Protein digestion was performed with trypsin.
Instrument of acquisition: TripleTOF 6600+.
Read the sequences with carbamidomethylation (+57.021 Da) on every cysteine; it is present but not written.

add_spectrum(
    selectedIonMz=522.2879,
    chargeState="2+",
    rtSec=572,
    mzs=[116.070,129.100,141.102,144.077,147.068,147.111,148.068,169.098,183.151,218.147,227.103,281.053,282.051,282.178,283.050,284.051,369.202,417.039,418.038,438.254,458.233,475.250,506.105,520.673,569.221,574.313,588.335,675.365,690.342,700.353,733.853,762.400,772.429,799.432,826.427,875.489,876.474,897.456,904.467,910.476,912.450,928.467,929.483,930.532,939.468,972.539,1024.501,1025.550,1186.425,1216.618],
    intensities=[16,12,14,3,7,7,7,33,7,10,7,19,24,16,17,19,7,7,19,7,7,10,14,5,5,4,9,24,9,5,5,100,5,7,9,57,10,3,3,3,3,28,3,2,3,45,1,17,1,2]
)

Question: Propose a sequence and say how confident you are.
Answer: APISSIQEAK
Probability: 0.99
Other contenders: n/a

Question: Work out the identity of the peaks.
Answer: y1-H2O (129.100) | a2 (141.102) | y1 (147.111) | b2 (169.098) | y2 (218.147) | b3 (282.178) | y8^2 (438.254) | y4-NH3 (458.233) | y4 (475.250) | y5 (588.335) | y6 (675.365) | y7 (762.400) | b8 (826.427) | y8 (875.489) | b9 (897.456) | y9 (972.539)